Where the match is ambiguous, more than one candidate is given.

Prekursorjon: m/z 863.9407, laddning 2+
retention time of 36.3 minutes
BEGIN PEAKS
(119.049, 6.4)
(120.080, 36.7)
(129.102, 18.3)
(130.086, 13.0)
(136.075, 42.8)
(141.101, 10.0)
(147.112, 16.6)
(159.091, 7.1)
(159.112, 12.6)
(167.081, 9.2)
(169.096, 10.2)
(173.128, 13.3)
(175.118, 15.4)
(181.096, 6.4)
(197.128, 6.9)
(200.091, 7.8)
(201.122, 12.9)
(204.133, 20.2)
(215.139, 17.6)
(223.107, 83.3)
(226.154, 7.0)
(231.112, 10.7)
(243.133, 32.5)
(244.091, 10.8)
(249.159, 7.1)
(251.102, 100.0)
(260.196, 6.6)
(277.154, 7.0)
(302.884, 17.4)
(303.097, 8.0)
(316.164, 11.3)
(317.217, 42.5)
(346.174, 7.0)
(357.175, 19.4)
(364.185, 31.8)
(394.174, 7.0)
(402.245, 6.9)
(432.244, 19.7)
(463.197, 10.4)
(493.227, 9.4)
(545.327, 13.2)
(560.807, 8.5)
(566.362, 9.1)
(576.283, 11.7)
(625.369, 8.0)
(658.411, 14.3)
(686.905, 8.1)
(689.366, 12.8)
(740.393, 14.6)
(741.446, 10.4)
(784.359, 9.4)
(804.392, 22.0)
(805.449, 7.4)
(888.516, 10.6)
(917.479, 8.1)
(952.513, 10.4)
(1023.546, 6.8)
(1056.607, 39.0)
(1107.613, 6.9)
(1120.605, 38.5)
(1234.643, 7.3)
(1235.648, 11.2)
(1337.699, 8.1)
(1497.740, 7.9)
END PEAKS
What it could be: {"SYLENPAFM[Oxidation]LLD[Carbamidomethyl]LK": "possible", "SYLENPAFM[Oxidation]LLDLK[Carbamidomethyl]": "unlikely"}
Too few site-determining ions to place the modification firmly.
Neutral mass: 1725.867 Da
Annotated peaks, taking the likeliest candidate:
BEGIN PEAKS
(119.049, 6.4) = ?
(120.080, 36.7) = immonium F
(129.102, 18.3) = y1-H2O
(130.086, 13.0) = y1-NH3
(136.075, 42.8) = immonium Y
(141.101, 10.0) = int(PA-CO)
(147.112, 16.6) = y1
(159.091, 7.1) = ?
(159.112, 12.6) = ?
(167.081, 9.2) = ?
(169.096, 10.2) = int(PA)
(173.128, 13.3) = ?
(175.118, 15.4) = ?
(181.096, 6.4) = ?
(197.128, 6.9) = ?
(200.091, 7.8) = ?
(201.122, 12.9) = ?
(204.133, 20.2) = ?
(215.139, 17.6) = int(LE-CO)
(223.107, 83.3) = a2
(226.154, 7.0) = ?
(231.112, 10.7) = ?
(243.133, 32.5) = int(LE)
(244.091, 10.8) = int(EN)
(249.159, 7.1) = int(YL-CO)
(251.102, 100.0) = b2
(260.196, 6.6) = y2
(277.154, 7.0) = int(YL)
(302.884, 17.4) = ?
(303.097, 8.0) = ?
(316.164, 11.3) = int(PAF)
(317.217, 42.5) = ?
(346.174, 7.0) = b3-H2O
(357.175, 19.4) = int(LEN)
(364.185, 31.8) = b3
(394.174, 7.0) = ?
(402.245, 6.9) = ?
(432.244, 19.7) = y3
(463.197, 10.4) = int(PAFM[Oxidation])
(493.227, 9.4) = b4
(545.327, 13.2) = y4
(560.807, 8.5) = y9++
(566.362, 9.1) = ?
(576.283, 11.7) = int(PAFM[Oxidation]L)
(625.369, 8.0) = ?
(658.411, 14.3) = y5
(686.905, 8.1) = ?
(689.366, 12.8) = int(PAFM[Oxidation]LL)
(740.393, 14.6) = ?
(741.446, 10.4) = y6-CH4SO
(784.359, 9.4) = ?
(804.392, 22.0) = ?
(805.449, 7.4) = y6
(888.516, 10.6) = y7-CH4SO
(917.479, 8.1) = ?
(952.513, 10.4) = y7
(1023.546, 6.8) = y8
(1056.607, 39.0) = y9-CH4SO
(1107.613, 6.9) = ?
(1120.605, 38.5) = y9
(1234.643, 7.3) = y10
(1235.648, 11.2) = ?
(1337.699, 8.1) = ?
(1497.740, 7.9) = ?
END PEAKS

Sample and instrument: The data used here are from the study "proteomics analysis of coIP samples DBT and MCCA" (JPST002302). The sample under study is from Mus musculus. Co-immunoprecipitation proteomics from mouse hearts to examine interaction partners of BCKDH complex component DBT and of MCCA in wild type versus mitolnc-deficient mice. Specific antibody pull-downs are compared with IgG control pull-downs, with three biological replicates per group, each analysed as several runs. The sample: genotype: wild type; treatment: anti-DBT antibody pull-down. Enzyme: trypsin. Tandem mass spectra were obtained on Q Exactive by means of HCD fragmentation.